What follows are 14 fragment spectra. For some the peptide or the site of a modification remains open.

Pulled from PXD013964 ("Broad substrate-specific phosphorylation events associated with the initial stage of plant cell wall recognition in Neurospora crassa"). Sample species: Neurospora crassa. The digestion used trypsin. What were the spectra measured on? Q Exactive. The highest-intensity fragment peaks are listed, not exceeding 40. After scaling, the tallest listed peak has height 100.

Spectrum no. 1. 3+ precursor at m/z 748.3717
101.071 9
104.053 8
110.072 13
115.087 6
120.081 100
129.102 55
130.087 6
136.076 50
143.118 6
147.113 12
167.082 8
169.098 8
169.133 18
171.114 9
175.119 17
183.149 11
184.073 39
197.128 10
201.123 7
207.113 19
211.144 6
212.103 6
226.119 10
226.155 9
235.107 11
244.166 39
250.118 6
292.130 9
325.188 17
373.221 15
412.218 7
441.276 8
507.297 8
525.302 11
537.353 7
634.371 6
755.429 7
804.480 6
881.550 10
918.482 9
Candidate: YAGLEVES(+79.97)PTSFPVQSLIPK at M+1 - speculative, 35% / YAGLEVESPTS(+79.97)FPVQSLIPK at M+1 - speculative, 15% / YAGLEVESPT(+79.97)SFPVQSLIPK at M+1 - speculative, 5%
Marked peaks, assuming the first: imm(Q) at 101.071; imm(F) at 120.081; y1-H2O at 129.102; y1-NH3 at 130.087; imm(Y) at 136.076; int GL-CO at 143.118; y1 at 147.113; int PV-CO at 169.133; int GL at 171.114; int IP-CO at 183.149; int PV at 197.128; int SL at 201.123; a2 at 207.113; int IP at 211.144; y2-H2O at 226.155; b2 at 235.107; y2 at 244.166; b3 at 292.130; int PVQ at 325.188; int PVQS at 412.218; y8(2+) at 441.276; int PVQSL at 525.302; y8 at 881.550

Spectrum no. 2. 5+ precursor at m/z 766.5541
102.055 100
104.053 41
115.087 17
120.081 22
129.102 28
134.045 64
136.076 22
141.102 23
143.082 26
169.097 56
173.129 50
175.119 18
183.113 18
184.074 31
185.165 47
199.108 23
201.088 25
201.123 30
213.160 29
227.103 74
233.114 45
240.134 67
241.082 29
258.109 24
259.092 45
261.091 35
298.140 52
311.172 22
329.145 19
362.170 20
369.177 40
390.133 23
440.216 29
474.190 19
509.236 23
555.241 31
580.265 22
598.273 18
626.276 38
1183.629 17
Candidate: LVSLGLNLDEEPEAAADAPAAAEGTPAAETGDSAMEEVD at M+2 - tentative, 60%
Marked peaks: imm(E) at 102.055; imm(M) at 104.053; y1 at 134.045; a2 at 185.165; b2 at 213.160; y2 at 233.114; b11 at 1183.629

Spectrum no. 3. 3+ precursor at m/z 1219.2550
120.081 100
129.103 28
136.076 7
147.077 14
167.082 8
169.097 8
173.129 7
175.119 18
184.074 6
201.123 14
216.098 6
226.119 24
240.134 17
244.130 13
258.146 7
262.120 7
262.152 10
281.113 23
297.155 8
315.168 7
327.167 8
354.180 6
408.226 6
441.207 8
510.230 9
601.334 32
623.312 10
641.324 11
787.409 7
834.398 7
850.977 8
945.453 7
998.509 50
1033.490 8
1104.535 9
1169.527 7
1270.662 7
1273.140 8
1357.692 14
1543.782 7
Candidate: GSVAGSSLVS(+79.97)PSPSSLSLASQMSVSGSKPNWPELSR at M+2 - tentative, 45% / GSVAGSSLVSPS(+79.97)PSSLSLASQMSVSGSKPNWPELSR at M+2 - speculative, 30% / GSVAGSS(+79.97)LVSPSPSSLSLASQMSVSGSKPNWPELSR at M+2 - speculative, 5%
Marked peaks, assuming the first: int SL-CO at 173.129; y1 at 175.119; int SL at 201.123; int SQ at 216.098; b3-H2O at 226.119; int SVA-H2O at 240.134; b3 at 244.130; int SVA at 258.146; y2 at 262.152; b4-H2O at 297.155; b4 at 315.168; b5-H2O at 354.180; b6-H2O at 441.207; y5 at 601.334; b8-H2O at 641.324; y6 at 787.409; y17(2+) at 945.453; y8 at 998.509; y11 at 1270.662; y24(2+) at 1273.140; y12 at 1357.692; y14 at 1543.782

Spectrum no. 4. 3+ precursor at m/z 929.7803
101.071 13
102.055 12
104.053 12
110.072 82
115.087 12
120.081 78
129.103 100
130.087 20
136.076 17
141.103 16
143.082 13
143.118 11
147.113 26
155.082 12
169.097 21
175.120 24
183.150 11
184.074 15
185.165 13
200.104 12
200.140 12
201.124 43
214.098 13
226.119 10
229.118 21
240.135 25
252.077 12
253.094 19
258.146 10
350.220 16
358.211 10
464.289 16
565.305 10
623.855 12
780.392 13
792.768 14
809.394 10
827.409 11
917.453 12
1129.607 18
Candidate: VIHDNFTIVEGLMTTVHS(+79.97)YTATQK at M+2 - speculative, 30% / VIHDNFTIVEGLMTTVHSYTAT(+79.97)QK at M+2 - speculative, 15% / VIHDNFTIVEGLMTTVHSYT(+79.97)ATQK at M+2 - speculative, 15%
Marked peaks, assuming the first: imm(Q) at 101.071; imm(E) at 102.055; imm(M) at 104.053; imm(H) at 110.072; imm(F) at 120.081; y1-H2O at 129.103; y1-NH3 at 130.087; imm(Y) at 136.076; y1 at 147.113; a2 at 185.165; y2-NH3 at 258.146; b3 at 350.220; y3-H2O at 358.211; y7-H3PO4 at 780.392; b7-H2O at 809.394; b7 at 827.409; y8-H3PO4 at 917.453

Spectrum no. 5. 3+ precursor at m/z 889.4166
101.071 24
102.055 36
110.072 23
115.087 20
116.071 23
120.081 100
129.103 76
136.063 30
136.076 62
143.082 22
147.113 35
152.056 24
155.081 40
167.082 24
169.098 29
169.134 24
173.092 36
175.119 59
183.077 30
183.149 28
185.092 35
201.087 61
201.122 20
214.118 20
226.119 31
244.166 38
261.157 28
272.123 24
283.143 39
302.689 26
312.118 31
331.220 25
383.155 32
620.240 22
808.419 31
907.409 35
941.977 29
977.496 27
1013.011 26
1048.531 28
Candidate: EAEAAAAAAAASAS(+79.97)LLAAQQQEDDRR at M+1 - tentative, 45% / EAEAAAAAAAAS(+79.97)ASLLAAQQQEDDRR at M+1 - tentative, 45%
Marked peaks, assuming the first: imm(Q) at 101.071; a1 at 102.055; a2 at 173.092; y1 at 175.119; b2-H2O at 183.077; b2 at 201.087; int AAA at 214.118; int AEA at 272.123; b3-H2O at 312.118; y2 at 331.220; b4-H2O at 383.155; y18-H3PO4(2+) at 941.977; y19-H3PO4(2+) at 977.496; y20-H3PO4(2+) at 1013.011; y21-H3PO4(2+) at 1048.531

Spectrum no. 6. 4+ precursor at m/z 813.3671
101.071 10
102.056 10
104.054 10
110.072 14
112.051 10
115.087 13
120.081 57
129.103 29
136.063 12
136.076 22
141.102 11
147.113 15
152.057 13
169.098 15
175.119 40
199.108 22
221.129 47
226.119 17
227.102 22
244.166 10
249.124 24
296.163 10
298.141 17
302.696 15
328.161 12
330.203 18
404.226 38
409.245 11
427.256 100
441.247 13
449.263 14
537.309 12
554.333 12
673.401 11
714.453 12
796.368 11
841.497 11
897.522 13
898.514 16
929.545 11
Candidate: TFY(+79.97)SSSAFSPSSETPEATSSGMGSAAALQALK at M+2 - speculative, 30% / TFYSSSAFS(+79.97)PSSETPEATSSGMGSAAALQALK at M+2 - speculative, 10%
Marked peaks, assuming the first: imm(Q) at 101.071; imm(E) at 102.056; imm(M) at 104.054; imm(F) at 120.081; y1-H2O at 129.103; imm(Y) at 136.076; y1 at 147.113; a2 at 221.129; b2 at 249.124; int PEA at 298.141; y7 at 714.453; y10 at 929.545

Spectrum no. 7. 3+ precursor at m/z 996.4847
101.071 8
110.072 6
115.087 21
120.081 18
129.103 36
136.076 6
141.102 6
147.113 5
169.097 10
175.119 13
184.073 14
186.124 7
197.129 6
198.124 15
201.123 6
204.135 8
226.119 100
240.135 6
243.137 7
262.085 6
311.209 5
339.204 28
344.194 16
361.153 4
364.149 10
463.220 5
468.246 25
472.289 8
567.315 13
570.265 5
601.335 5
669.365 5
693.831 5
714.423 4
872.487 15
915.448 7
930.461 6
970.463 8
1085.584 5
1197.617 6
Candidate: GVPQIEVTFDVDANGIM(+15.99)NVSALEKGT(+79.97)GK at M+2 - fair, 80% / GVPQIEVTFDVDAN(+0.98)GIM(+15.99)NVSALEKGT(+79.97)GK at M+1 - speculative, 5%
Marked peaks, assuming the first: imm(Q) at 101.071; imm(F) at 120.081; a2 at 129.103; y1 at 147.113; y3-H2O(2+) at 184.073; y2-H2O at 186.124; y2 at 204.135; int PQI at 339.204; y4-H3PO4 at 344.194; int M(+15.99)NV at 361.153; int TFD at 364.149; int VTFD at 463.220; int PQIE at 468.246; y5-H3PO4 at 472.289; int PQIEV at 567.315; y5 at 570.265; y6-H3PO4 at 601.335; y7-H3PO4 at 714.423; y9-H3PO4 at 872.487; y9 at 970.463; y11-H3PO4 at 1085.584

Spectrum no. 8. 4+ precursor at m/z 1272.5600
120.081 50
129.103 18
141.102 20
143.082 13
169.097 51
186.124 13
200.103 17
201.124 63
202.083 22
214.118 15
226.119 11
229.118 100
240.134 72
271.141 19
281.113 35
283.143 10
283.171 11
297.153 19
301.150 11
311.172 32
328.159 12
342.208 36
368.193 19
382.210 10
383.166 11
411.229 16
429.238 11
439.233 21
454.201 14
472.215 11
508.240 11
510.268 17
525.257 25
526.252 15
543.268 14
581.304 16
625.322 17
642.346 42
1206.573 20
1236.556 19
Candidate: QQQQQQQQQQQQQQQQQQQQQQQQQQQEANM(+15.99)FAY(+79.97)HHGAER at M+1 - tentative, 40%
Marked peaks: imm(F) at 120.081

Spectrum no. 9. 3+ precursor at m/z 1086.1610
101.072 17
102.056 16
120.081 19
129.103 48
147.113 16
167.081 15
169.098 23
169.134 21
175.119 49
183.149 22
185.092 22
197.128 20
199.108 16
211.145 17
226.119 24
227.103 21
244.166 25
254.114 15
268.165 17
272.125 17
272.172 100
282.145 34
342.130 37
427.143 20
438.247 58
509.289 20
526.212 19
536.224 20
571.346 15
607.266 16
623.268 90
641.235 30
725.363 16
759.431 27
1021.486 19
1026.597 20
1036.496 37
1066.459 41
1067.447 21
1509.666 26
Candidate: STKTEVLPVAPPSPEDPEWEDQSEAPS(+79.97)PR at M+1 - good, 90%
Theoretical neutral mass: 3254.4656 Da
Intensity explained: 55%
Cleavages seen: 6 of 28
Marked peaks: imm(Q) at 101.072; imm(E) at 102.056; y1 at 175.119; int PVA at 268.165; y2 at 272.172; int PPS at 282.145; int PED at 342.130; y4-H3PO4 at 438.247; y5-H3PO4 at 509.289; y4 at 536.224; y5 at 607.266; int PPSPED at 623.268; y7-H3PO4 at 725.363; b7 at 759.431; b10 at 1026.597; y19-H3PO4(2+) at 1066.459; y13-H3PO4 at 1509.666

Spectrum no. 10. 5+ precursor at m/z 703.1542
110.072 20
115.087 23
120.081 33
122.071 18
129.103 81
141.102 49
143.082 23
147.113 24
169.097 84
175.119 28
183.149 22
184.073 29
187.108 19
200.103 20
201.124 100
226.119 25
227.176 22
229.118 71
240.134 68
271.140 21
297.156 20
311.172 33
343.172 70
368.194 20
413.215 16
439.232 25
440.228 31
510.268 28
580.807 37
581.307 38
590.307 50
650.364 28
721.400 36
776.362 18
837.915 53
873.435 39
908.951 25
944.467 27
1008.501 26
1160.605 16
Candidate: DLLSNVGSGGAAAAPAAAGAAAAGGAAEEAKAEEKVEEK at M+2 - tentative, 60%
Marked peaks: y1-H2O at 129.103; y1 at 147.113; int GAA at 200.103; a2 at 201.124; b2 at 229.118; int AAP at 240.134; int NVG at 271.140; int AAAP at 311.172; int PAAAG at 368.194; int PAAAGA at 439.232; y10(2+) at 580.807; y10(2+) isotope at 581.307; y16(2+) at 837.915; y17(2+) at 873.435; y18(2+) at 908.951; y19(2+) at 944.467; y21(2+) at 1008.501; y10 at 1160.605

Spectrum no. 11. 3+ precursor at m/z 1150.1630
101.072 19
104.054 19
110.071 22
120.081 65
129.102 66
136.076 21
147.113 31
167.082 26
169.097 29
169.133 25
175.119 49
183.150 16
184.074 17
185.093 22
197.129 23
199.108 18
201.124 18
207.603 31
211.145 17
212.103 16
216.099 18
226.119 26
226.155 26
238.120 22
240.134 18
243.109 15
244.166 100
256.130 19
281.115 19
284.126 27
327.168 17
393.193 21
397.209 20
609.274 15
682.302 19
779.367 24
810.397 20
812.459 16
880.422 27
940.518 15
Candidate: AGMDGLHKPEDDLMET(+79.97)DEEGGGGGGVGGVNQIPK at M+2 - tentative, 50% / AGMDGLHKPEDDLMET(+79.97)DEEGGGGGGVGGVN(+0.98)QIPK at M+1 - speculative, 5%
Marked peaks, assuming the first: a2 at 101.072; imm(M) at 104.054; imm(H) at 110.071; y1-H2O at 129.102; y1 at 147.113; y2-H2O at 226.155; y2 at 244.166; b7 at 682.302; b8 at 810.397; y8 at 812.459

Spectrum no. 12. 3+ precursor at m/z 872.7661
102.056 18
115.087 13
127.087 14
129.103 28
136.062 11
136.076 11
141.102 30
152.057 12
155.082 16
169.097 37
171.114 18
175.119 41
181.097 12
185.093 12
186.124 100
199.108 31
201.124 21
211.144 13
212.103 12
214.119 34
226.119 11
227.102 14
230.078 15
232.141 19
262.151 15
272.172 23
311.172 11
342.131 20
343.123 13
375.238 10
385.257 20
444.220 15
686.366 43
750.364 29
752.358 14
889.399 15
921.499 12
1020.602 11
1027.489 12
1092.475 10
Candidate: TVPVSHFPQMSGGLSPVRTYGQDR - speculative, 15% / AAISPAAAAPAPLVTAGPTPDSS(+79.97)TASSR at M+1 - speculative, 10% / AAISPAAAAPAPLVTAGPTPDSSTAS(+79.97)SR at M+1 - speculative, 5% / AAISPAAAAPAPLVTAGPTPDSST(+79.97)ASSR at M+1 - speculative, 5%
Marked peaks, assuming the first: imm(Y) at 136.076; y1 at 175.119; b2 at 201.124; b6(2+) at 311.172

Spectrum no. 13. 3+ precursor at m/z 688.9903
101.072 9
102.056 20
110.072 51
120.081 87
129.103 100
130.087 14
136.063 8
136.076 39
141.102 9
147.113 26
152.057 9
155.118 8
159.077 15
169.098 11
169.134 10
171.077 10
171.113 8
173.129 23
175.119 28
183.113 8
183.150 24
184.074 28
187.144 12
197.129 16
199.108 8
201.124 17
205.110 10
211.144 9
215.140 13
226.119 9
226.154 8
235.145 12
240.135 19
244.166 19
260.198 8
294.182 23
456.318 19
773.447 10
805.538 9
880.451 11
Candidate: LSS(+79.97)SEIEKMVEEAEKFK at M+1 - speculative, 30% / LSSS(+79.97)EIEKMVEEAEKFK at M+1 - speculative, 30% / LS(+79.97)SSEIEKMVEEAEKFK at M+1 - speculative, 10%
Marked peaks, assuming the first: imm(E) at 102.056; imm(F) at 120.081; y1-H2O at 129.103; y1-NH3 at 130.087; y1 at 147.113; a2 at 173.129; b2-H2O at 183.113; b2 at 201.124; y2 at 294.182; y7 at 880.451

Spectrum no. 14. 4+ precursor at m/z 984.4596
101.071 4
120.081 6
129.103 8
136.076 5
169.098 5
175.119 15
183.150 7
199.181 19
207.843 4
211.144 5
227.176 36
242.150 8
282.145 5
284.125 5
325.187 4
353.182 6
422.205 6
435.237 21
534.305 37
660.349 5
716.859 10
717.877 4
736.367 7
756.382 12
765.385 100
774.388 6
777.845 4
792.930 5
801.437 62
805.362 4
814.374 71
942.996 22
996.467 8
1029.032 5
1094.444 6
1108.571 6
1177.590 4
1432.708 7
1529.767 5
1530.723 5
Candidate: IQT(+79.97)YDNQTQSGTSTSGQATPADPAGGQISLRPAQHNR at M+1 - speculative, 10% / IQTYDNQTQS(+79.97)GTSTSGQATPADPAGGQISLRPAQHNR at M+1 - speculative, 10% / IQTYDNQTQSGTS(+79.97)TSGQATPADPAGGQISLRPAQHNR at M+1 - speculative, 10% / IQTYDNQTQSGTSTS(+79.97)GQATPADPAGGQISLRPAQHNR at M+1 - speculative, 10%
Marked peaks, assuming the first: imm(Q) at 101.071; imm(Y) at 136.076; y1 at 175.119; b2 at 242.150; int PAD at 284.125; b3-H3PO4 at 325.187; y6-NH3(2+) at 353.182; y15-NH3(2+) at 792.930; y15(2+) at 801.437; y18(2+) at 942.996; y20(2+) at 1029.032